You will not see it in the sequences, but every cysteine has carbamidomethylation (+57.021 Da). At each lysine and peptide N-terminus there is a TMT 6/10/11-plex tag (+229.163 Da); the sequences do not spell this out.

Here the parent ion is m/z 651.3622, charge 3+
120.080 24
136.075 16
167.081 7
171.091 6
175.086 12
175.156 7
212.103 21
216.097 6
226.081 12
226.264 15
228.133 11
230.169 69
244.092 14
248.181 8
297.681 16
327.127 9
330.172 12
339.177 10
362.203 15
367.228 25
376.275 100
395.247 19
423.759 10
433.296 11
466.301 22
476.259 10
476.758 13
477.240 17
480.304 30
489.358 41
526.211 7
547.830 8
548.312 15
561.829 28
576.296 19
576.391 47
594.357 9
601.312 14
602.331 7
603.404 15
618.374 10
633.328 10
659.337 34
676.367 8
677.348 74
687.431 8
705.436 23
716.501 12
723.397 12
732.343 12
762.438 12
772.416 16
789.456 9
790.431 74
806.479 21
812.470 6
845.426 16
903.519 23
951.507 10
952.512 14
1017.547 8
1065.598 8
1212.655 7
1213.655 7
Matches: {"CSVTLLNETESLK": 0.99}
Modified residues: only the fixed ones
Formula: C78[13C]8H148N18[15N]2O28S
Monoisotopic mass: 1951.0702 Da
Intensity explained: 54%
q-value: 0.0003
Precursor neutral mass: 1951.065 Da
Labelled peaks: 216.10 internal-NE-CO, 226.08 internal-NE-H2O, 228.13 internal-LN, 230.17 cleaved tag, 244.09 internal-NE, 362.20 a1, 376.28 y1, 489.36 y2, 548.31 a3, 576.30 b3, 576.39 y3, 659.34 b4-H2O, 677.35 b4, 705.44 y4, 762.44 a5, 772.42 b5-H2O, 789.46 y5-NH3, 790.43 b5, 806.48 y5, 903.52 b6, 1017.55 b7

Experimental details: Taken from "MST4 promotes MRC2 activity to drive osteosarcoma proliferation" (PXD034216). Organism(s): Homo sapiens. Conditions of this sample: strain: SaOS-2; material: osteosarcoma cells; tmt mix: MST4 overexpression and empty vector control, three replicates each. Proteins were cut into peptides with trypsin. Run on Orbitrap Fusion, fragmented with HCD.